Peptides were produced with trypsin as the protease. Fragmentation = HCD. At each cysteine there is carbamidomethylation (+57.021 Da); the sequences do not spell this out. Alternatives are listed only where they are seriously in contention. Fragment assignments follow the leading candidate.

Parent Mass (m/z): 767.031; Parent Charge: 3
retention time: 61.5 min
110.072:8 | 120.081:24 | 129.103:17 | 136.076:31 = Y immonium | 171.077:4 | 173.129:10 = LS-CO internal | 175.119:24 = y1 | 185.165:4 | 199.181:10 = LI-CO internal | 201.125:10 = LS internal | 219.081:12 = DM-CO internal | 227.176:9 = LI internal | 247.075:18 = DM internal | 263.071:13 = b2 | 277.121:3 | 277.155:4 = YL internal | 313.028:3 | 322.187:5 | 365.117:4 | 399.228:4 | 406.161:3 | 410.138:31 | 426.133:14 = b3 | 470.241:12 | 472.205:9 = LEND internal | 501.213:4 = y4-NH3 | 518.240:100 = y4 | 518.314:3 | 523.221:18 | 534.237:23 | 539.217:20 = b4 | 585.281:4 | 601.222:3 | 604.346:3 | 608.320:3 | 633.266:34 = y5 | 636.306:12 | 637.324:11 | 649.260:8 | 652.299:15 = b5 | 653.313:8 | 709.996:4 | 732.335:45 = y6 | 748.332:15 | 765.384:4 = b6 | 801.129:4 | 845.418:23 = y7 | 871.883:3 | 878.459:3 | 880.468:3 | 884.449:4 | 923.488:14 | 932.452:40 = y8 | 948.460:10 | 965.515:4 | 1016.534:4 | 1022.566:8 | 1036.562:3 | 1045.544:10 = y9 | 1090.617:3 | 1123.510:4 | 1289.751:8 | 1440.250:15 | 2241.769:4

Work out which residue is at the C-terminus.
R = arginine.

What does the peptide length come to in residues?
Peptide length = 19 residues.

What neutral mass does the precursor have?
The expression (m/z − 1.00728) × 3 evaluates to 2298.071 Da.

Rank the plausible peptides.
1) DM(ox)YLILENDMLSLVDPMDR (prob. 0.98)

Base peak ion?
The peak at m/z 518.240 is the ion y4, which here means the last 4 residues (PMDR), charge 1+.